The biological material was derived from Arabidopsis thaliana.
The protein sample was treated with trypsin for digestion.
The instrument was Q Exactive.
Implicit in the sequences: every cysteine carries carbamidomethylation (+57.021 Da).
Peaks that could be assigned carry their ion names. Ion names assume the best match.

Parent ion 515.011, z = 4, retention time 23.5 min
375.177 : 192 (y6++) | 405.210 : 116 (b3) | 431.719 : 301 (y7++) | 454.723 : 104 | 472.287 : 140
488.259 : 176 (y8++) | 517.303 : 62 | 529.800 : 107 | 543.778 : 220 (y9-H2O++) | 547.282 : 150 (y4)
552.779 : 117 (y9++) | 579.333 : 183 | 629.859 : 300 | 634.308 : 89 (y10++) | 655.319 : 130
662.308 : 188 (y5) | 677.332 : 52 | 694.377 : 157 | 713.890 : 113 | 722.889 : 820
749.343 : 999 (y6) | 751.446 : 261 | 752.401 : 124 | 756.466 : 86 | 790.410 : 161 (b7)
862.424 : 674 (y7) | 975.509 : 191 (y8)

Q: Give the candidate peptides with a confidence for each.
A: FKEISNAYEILSDDEKR (very high, 99%)

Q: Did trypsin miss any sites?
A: 2 left uncut: after K2 and K16.

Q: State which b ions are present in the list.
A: b3 and b7.

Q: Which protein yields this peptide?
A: Uncharacterized protein (C24_LOCUS20762, A0A5S9Y0X2), residues 145 to 161; number of other genes with the same peptide: 5.

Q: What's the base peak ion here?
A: For m/z 749.343, the assignment is y6: the last 6 residues (SDDEKR), charge 1+.